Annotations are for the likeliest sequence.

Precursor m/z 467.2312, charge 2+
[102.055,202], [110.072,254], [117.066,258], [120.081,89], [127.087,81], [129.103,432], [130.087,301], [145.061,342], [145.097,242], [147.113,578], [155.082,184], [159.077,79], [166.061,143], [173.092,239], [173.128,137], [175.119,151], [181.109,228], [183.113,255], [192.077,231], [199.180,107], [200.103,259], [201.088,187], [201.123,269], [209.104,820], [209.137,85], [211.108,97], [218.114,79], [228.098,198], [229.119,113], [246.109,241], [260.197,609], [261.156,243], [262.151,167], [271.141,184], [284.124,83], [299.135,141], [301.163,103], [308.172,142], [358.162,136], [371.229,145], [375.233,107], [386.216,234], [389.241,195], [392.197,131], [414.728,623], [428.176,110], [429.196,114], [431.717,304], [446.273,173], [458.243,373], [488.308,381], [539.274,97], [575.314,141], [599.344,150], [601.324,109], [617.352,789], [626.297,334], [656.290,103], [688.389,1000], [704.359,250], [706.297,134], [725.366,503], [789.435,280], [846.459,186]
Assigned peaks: 147.113: y1 +K, 261.156: y3 +GG, 392.197: y4 +M, 626.297: y6 +SF, 725.366: y7 +V, 431.717: y8(2+) +H, 209.104: b2 +AH, 308.172: b3 +V, 129.103: y1-18, 130.087: y1-17, 181.109: a2, 110.072: imm. H, 120.081: imm. F
Leading candidate: AHVSFMGGK (confidence 0.90)
PTMs: none; Theoretical neutral mass: 932.4538 Da; From protein: Extended synaptotagmin-1 (ESYT1, A0A8V1A0A0); Position in protein: 1287-1295; Species: Gallus gallus; Observed mass: 932.448 Da

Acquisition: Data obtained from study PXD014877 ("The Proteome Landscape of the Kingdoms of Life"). Automated in-StageTip (PreOmics iST) lysis, reduction and alkylation at 95 °C, trypsin/LysC digestion; eukaryotic peptides fractionated into 8 high-pH reversed-phase fractions; nanoLC on uPAC micropillar columns, label-free DDA on Q Exactive HF-X. For digestion, trypsin was used. The technique used to fragment the peptides was HCD.